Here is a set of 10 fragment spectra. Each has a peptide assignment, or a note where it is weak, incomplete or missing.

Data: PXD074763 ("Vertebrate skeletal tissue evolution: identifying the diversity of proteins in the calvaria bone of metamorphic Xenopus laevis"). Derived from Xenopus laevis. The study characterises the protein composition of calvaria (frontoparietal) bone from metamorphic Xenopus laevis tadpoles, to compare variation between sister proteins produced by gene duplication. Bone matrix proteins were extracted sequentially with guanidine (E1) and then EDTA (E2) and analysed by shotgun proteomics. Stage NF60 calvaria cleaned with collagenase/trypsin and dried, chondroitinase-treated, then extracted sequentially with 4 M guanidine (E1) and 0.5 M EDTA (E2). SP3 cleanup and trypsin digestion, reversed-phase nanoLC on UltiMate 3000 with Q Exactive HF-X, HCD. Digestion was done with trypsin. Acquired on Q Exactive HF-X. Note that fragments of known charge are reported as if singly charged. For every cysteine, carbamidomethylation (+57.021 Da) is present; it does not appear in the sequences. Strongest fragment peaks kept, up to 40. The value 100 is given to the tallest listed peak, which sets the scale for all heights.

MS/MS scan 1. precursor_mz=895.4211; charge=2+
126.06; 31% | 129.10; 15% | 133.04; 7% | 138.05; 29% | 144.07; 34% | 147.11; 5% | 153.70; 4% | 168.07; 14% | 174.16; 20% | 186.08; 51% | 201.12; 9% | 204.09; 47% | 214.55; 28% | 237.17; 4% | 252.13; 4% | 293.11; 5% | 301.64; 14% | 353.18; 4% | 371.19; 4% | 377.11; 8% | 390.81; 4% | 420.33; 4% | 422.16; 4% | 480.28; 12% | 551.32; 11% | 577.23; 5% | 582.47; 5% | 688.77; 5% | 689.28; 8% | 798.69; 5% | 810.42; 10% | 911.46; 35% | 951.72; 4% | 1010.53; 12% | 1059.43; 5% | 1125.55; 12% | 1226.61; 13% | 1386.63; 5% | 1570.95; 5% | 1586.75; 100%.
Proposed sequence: VTCTDVTCVAGYIK plus O-linked sugar of composition HexNAc1 (+203.079 Da), site not determined, 0.90
Ions assigned: 129.10 (y1-H2O); 133.04 (imm. C(cam)); 138.05 (ox HexNAc fragment); 144.07 (ox HexNAc fragment); 147.11 (y1); 168.07 (ox HexNAc-2H2O); 186.08 (ox HexNAc-H2O); 201.12 (b2); 204.09 (ox HexNAc); 377.11 (int(CTD)); 480.28 (y4); 551.32 (y5); 577.23 (b5); 810.42 (y7); 911.46 (y8); 1010.53 (y9); 1125.55 (y10); 1226.61 (y11); 1386.63 (y12); 1586.75 (Y0)

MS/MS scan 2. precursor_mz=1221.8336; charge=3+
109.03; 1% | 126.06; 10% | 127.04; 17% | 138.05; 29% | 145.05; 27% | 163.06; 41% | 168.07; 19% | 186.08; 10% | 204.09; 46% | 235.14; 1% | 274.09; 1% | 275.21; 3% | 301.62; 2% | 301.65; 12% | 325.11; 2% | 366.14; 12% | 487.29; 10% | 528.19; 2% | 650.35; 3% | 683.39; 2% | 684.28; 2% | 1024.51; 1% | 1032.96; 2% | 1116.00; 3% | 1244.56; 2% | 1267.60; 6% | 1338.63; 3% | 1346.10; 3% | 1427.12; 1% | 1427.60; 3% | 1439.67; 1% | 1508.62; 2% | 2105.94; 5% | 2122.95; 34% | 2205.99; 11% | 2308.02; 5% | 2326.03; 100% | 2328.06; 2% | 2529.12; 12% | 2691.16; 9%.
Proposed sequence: VYCN[Glycan:HexNAc2Hex7]FTAGGETCIYPDKK, 0.90
Modified residues: an N-glycan of composition HexNAc2Hex7 on N4
Theoretical neutral mass: 3662.4785 Da
Matched intensity: 67%
Cleavages seen: 7 of 17
Ions assigned: 138.05 (ox HexNAc fragment); 168.07 (ox HexNAc-2H2O); 186.08 (ox HexNAc-H2O); 204.09 (ox HexNAc); 235.14 (a2); 275.21 (y2); 366.14 (ox HexHexNAc); 487.29 (y4); 528.19 (ox Hex2HexNAc); 650.35 (y5); 684.28 (b5); 1024.51 (y8); 1267.60 (y11); 1338.63 (y12); 1346.10 (Y3++); 1427.12 (Y4++); 1439.67 (y13); 2122.95 (Y0); 2326.03 (Y1); 2529.12 (Y2); 2691.16 (Y3)

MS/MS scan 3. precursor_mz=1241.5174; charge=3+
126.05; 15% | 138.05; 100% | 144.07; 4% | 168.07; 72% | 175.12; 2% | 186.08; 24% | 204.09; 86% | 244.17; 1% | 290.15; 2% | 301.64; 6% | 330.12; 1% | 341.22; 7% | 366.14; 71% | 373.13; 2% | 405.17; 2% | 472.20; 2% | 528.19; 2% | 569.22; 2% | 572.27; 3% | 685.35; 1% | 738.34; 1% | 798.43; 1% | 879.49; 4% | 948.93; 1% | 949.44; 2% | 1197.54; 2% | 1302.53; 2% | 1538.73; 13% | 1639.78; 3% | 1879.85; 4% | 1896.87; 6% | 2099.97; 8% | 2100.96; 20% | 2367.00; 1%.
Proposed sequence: TQENVILSN[Glycan:HexNAc5Hex5]CSFVDDR, 0.90
Modified residues: an N-glycan of composition HexNAc5Hex5 on N9
Theoretical neutral mass: 3721.5293 Da
Matched intensity: 89%
Cleavages seen: 8 of 15
Ions assigned: 138.05 (ox HexNAc fragment); 144.07 (ox HexNAc fragment); 168.07 (ox HexNAc-2H2O); 175.12 (y1); 186.08 (ox HexNAc-H2O); 204.09 (ox HexNAc); 290.15 (y2); 366.14 (ox HexHexNAc); 405.17 (y3); 528.19 (ox Hex2HexNAc); 572.27 (b5); 685.35 (b6); 738.34 (y6); 798.43 (b7); 948.93 (Y0++); 1538.73 (y13); 1896.87 (Y0); 2099.97 (Y1); 2100.96 (Y1 13C)

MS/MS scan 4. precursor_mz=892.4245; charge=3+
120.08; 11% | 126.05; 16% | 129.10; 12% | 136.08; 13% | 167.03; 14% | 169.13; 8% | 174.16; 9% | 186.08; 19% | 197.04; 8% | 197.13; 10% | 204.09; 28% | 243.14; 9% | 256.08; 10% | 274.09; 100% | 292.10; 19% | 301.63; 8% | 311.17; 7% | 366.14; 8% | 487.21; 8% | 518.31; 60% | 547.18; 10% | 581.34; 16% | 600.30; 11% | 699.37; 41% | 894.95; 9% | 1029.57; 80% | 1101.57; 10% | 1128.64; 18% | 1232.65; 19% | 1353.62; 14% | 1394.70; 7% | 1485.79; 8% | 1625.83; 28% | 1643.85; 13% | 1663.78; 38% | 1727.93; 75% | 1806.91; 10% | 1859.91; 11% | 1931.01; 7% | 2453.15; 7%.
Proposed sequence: unidentified

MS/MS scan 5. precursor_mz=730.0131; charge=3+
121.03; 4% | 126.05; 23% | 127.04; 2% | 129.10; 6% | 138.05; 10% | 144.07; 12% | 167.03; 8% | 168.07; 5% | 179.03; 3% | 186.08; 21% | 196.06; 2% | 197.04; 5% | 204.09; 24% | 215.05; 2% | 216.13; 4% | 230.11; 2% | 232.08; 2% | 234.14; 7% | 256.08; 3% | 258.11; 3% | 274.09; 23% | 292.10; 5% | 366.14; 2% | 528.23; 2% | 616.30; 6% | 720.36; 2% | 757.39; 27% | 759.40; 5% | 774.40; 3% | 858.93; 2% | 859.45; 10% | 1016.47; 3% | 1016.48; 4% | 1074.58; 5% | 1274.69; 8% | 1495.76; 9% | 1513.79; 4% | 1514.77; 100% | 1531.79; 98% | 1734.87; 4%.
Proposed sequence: unidentified

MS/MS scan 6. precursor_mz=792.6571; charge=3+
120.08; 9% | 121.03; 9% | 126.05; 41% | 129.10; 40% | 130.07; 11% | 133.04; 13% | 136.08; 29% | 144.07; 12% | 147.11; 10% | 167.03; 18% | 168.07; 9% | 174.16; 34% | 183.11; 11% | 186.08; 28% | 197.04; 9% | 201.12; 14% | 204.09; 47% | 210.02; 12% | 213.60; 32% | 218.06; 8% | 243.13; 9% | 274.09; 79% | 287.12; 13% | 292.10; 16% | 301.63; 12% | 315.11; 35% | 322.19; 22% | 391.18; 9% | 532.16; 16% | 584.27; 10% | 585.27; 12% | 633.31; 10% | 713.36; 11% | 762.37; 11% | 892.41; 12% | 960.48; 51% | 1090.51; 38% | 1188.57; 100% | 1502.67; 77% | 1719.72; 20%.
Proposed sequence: GCPGCPMPT[Glycan:O-HexNAc1Hex1NeuAc1]PLDDFR, 0.90
Modified residues: O-linked sugar of composition HexNAc1Hex1NeuAc1 on T9
Theoretical neutral mass: 2374.9491 Da
Matched intensity: 59%
Cleavages seen: 6 of 14
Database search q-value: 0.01
From protein: Fetuin-B (fetub.L, A0A1L8GA27)
Residues: 147-161
Ions assigned: 120.08 (imm. F); 133.04 (imm. C(cam)); 144.07 (ox HexNAc fragment); 168.07 (ox HexNAc-2H2O); 186.08 (ox HexNAc-H2O); 204.09 (ox HexNAc); 218.06 (b2); 274.09 (ox NeuAc-H2O); 287.12 (a3); 292.10 (ox NeuAc); 315.11 (b3); 322.19 (y2); 532.16 (b5); 762.37 (y6); 960.48 (y8); 1188.57 (y10); 1502.67 (y13); 1719.72 (Y0)

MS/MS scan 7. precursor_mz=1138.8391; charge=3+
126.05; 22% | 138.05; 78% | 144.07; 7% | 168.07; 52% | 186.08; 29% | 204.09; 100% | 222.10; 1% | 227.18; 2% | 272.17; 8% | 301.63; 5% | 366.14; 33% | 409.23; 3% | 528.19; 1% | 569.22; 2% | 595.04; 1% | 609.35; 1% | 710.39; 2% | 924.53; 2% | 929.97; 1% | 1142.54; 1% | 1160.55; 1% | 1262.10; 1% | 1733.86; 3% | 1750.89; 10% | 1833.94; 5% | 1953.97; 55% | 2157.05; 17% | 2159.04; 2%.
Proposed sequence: LIYYN[Glycan:HexNAc5Hex4]CTITTVHPR, 0.90
Modified residues: an N-glycan of composition HexNAc5Hex4 on N5
Theoretical neutral mass: 3413.4954 Da
Matched intensity: 90%
Cleavages seen: 6 of 13
Ions assigned: 138.05 (ox HexNAc fragment); 144.07 (ox HexNAc fragment); 168.07 (ox HexNAc-2H2O); 186.08 (ox HexNAc-H2O); 204.09 (ox HexNAc); 227.18 (b2); 272.17 (y2); 366.14 (ox HexHexNAc); 409.23 (y3); 528.19 (ox Hex2HexNAc); 609.35 (y5); 710.39 (y6); 924.53 (y8); 1750.89 (Y0); 1953.97 (Y1); 2157.05 (Y2)

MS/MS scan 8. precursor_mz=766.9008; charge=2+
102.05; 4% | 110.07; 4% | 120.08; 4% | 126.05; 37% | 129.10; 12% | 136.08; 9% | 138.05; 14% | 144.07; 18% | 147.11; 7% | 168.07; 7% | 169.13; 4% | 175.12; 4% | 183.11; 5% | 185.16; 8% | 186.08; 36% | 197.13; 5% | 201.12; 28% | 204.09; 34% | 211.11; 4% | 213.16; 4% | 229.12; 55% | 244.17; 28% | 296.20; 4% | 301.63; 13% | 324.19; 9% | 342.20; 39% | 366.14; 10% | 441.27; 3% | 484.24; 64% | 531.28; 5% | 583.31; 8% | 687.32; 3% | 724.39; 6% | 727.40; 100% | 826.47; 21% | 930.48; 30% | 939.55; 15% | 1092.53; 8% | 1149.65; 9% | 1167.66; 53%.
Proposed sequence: EVIVPVT[Glycan:O-HexNAc1Hex1]ADPK, 0.90
Modified residues: O-linked sugar of composition HexNAc1Hex1 on T7
Theoretical neutral mass: 1531.7869 Da
Matched intensity: 81%
Cleavages seen: 6 of 10
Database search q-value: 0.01
Ions assigned: 102.05 (a1); 129.10 (y1-H2O); 138.05 (ox HexNAc fragment); 144.07 (ox HexNAc fragment); 147.11 (y1); 168.07 (ox HexNAc-2H2O); 169.13 (int(VP-CO)); 185.16 (int(VI-CO)); 186.08 (ox HexNAc-H2O); 197.13 (int(VP)); 201.12 (a2); 204.09 (ox HexNAc); 211.11 (b2-H2O); 213.16 (int(VI)); 229.12 (b2); 244.17 (y2); 296.20 (int(VPV)); 324.19 (b3-H2O); 342.20 (b3); 366.14 (ox HexHexNAc); 441.27 (b4); 484.24 (int(PVTAD)); 531.28 (y5); 727.40 (y7); 826.47 (y8); 939.55 (y9); 1167.66 (Y0)

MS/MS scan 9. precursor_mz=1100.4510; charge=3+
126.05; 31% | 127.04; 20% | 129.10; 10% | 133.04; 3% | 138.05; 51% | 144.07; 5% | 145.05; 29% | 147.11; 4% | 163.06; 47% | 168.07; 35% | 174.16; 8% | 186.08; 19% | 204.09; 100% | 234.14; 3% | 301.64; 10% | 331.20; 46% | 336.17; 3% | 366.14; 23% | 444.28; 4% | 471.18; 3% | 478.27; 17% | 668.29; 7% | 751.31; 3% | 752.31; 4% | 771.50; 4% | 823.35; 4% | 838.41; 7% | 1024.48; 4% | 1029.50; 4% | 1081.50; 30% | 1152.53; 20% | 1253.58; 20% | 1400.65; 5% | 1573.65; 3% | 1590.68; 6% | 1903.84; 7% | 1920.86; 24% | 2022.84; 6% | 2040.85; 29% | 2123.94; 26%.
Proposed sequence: VFCNFTAGGESCIFPSK with an N-glycan of about 1378 Da, composition not settled, 0.90
Ions assigned: 129.10 (y1-H2O); 133.04 (imm. C(cam)); 138.05 (ox HexNAc fragment); 144.07 (ox HexNAc fragment); 147.11 (y1); 168.07 (ox HexNAc-2H2O); 186.08 (ox HexNAc-H2O); 204.09 (ox HexNAc); 234.14 (y2); 331.20 (y3); 366.14 (ox HexHexNAc); 478.27 (y4); 668.29 (b5); 752.31 (b6-NH3); 823.35 (b7-NH3); 838.41 (y7); 1024.48 (y9); 1081.50 (y10); 1152.53 (y11); 1253.58 (y12); 1400.65 (y13); 1573.65 (b14-NH3); 1590.68 (b14); 1920.86 (Y0); 2123.94 (Y1)

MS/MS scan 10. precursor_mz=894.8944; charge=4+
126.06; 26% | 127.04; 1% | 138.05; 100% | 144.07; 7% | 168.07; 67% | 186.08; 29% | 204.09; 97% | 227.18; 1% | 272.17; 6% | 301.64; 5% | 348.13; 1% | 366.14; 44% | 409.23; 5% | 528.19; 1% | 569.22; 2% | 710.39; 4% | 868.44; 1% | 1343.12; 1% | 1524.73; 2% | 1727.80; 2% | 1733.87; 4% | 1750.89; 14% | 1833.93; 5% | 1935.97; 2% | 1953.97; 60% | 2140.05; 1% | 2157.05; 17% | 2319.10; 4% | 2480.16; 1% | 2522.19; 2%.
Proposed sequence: LIYYN[Glycan:HexNAc5Hex5]CTITTVHPR, 0.90
Modified residues: an N-glycan of composition HexNAc5Hex5 on N5
Theoretical neutral mass: 3575.5482 Da
Matched intensity: 89%
Cleavages seen: 4 of 13
Ions assigned: 138.05 (ox HexNAc fragment); 144.07 (ox HexNAc fragment); 168.07 (ox HexNAc-2H2O); 186.08 (ox HexNAc-H2O); 204.09 (ox HexNAc); 227.18 (b2); 272.17 (y2); 366.14 (ox HexHexNAc); 409.23 (y3); 528.19 (ox Hex2HexNAc); 710.39 (y6); 1524.73 (y12); 1750.89 (Y0); 1953.97 (Y1); 2157.05 (Y2); 2319.10 (Y3)